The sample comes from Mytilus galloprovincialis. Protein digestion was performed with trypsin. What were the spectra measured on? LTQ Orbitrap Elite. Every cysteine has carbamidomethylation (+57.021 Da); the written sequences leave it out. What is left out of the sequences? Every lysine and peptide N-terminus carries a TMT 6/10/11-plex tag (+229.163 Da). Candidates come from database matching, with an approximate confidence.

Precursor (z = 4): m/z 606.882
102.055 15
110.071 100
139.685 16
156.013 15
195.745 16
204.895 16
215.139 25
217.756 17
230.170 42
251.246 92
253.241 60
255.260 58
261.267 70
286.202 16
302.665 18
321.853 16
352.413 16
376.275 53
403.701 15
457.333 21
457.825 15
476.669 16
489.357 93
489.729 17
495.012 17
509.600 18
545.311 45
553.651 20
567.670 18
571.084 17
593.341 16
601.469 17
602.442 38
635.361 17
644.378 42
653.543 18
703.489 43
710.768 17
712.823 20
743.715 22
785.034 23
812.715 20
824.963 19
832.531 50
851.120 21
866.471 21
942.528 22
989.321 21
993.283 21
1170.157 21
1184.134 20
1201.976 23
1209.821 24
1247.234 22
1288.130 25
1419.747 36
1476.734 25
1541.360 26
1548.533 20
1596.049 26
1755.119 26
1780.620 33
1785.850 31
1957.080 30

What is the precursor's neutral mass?
2423.499 Da, the result of (m/z minus 1.00728) times 4.

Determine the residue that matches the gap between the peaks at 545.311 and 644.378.
The match is valine (V): gap 99.067, residue mass 99.068.

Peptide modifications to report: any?
No reportable modification.

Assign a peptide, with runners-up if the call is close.
SLDVVKEHLIETLLK (confidence 0.99)

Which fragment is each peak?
[(376.275, "y1"), (489.357, "y2"), (602.442, "y3"), (703.489, "y4"), (832.531, "y5"), (545.311, "b3"), (644.378, "b4"), (102.055, "imm E"), (110.071, "imm H"), (230.170, "tag ion")]

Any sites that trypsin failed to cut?
The sequence shows 1: after K6.